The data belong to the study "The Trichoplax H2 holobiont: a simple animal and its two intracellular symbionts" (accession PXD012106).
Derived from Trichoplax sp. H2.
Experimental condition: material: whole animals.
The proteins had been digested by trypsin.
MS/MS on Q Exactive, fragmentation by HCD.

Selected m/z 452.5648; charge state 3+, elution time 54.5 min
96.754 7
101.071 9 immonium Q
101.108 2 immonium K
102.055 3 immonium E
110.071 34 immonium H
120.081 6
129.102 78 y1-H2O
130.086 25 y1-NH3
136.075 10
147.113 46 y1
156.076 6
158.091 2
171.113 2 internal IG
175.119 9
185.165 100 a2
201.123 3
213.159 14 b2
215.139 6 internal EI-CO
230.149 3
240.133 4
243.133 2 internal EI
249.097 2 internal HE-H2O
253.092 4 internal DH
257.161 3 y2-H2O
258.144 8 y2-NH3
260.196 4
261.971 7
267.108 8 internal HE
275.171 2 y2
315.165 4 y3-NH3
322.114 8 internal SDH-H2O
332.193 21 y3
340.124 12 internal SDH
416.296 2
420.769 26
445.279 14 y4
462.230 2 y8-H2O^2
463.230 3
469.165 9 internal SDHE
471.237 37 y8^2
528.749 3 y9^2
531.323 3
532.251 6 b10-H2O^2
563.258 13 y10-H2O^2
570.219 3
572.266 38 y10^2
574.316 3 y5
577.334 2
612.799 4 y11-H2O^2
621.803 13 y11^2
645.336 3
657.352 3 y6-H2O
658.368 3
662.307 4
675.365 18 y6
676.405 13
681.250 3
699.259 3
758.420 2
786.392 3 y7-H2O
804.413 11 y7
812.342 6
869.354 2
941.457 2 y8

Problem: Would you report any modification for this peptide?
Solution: The answer is no.

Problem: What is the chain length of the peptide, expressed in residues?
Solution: Residues: 12.

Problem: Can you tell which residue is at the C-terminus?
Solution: K, that is, lysine.

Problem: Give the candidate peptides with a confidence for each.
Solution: {"LVSDHETEIGQK": "99%"}